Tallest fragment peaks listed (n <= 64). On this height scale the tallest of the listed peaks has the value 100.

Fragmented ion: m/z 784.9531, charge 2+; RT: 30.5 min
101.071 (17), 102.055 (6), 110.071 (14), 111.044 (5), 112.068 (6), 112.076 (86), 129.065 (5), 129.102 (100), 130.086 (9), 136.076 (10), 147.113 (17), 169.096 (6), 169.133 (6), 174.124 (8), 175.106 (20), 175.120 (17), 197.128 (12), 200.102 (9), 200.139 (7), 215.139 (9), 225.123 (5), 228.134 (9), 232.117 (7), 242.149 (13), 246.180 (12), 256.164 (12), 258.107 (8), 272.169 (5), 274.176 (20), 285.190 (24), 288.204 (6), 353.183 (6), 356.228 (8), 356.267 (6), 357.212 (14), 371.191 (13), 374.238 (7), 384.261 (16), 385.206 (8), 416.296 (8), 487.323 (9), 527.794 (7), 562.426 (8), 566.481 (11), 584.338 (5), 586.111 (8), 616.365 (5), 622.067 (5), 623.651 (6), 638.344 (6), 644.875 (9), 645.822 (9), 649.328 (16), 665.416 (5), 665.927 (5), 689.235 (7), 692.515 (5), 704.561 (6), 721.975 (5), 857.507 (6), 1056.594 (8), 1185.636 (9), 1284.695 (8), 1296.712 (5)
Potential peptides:
1. K(fo)KVEAQLQELQVK: 60%
2. (fo)-KKVEAQLQELQVK: 20%
3. KK(fo)VEAQLQELQVK: 10%
Positional isomers that this scan does not fully resolve.
Source protein: Myosin-9 (Myh9, Q8VDD5) | Neutral mass: 1567.892 Da
What each peak is (best match): 101.071 -> Imm-Q | 102.055 -> Imm-E | 129.102 -> a1 | 130.086 -> y1-NH3 | 147.113 -> y1 | 246.180 -> y2 | 285.190 -> b2 | 353.183 -> internal LQE-H2O | 356.228 -> y3-H2O | 356.267 -> a3 | 357.212 -> y3-NH3 | 371.191 -> internal LQE | 374.238 -> y3 | 384.261 -> b3 | 487.323 -> y4 | 584.338 -> b5 | 616.365 -> y5 | 857.507 -> y7 | 1056.594 -> y9 | 1185.636 -> y10 | 1284.695 -> y11

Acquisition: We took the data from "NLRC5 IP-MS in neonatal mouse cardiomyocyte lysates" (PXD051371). This one is from Mus musculus. Digested with trypsin. Instrument: Q Exactive HF; fragmentation: HCD.